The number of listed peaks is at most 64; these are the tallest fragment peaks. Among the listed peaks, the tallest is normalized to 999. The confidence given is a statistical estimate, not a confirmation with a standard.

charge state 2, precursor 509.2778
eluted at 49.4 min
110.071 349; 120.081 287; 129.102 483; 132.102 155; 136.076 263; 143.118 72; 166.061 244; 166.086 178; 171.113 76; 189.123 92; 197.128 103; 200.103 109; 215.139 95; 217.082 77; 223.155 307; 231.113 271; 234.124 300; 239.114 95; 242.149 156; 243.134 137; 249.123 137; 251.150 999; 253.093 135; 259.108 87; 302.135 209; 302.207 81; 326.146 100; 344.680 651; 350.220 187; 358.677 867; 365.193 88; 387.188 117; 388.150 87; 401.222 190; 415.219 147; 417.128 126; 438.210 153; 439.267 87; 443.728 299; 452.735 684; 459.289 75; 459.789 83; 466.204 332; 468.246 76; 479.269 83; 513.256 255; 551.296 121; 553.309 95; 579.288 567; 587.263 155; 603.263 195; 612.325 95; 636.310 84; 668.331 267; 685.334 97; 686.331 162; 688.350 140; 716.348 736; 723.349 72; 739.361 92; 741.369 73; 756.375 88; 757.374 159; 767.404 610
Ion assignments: 132.102 is y1, 189.123 is y2, 302.207 is y3, 439.267 is y4, 553.309 is y5, 668.331 is y6, 767.404 is y7, 452.735 is y8++, 251.150 is b2, 350.220 is b3, 579.288 is b5, 716.348 is b6, 358.677 is b6++, 415.219 is b7++, 443.728 is b8++, 171.113 is y2-H2O, 223.155 is a2, 551.296 is a5, 688.350 is a6, 365.193 is internal NHI, 466.204 is internal HVDN, 110.071 is imm. H
Best match: LHVDNHIGI - near certain
PTMs: none | Formula: C45H72N14O13 | Protein match: Proteasome subunit alpha type-1 (PSMA1, P25786) | Protein positions: 64-72 | Organism: Homo sapiens | Neutral mass: 1016.541 Da | Order not fixed by the main ion series: none

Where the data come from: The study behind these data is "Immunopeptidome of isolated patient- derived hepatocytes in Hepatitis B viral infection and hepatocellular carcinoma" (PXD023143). Organism(s): Homo sapiens. Experimental condition: extract: HLA-I bound peptides (immunoprecipitation). Peptides analyzed as is, no protease digest. Instrument: Orbitrap Fusion Lumos (fragmentation by HCD).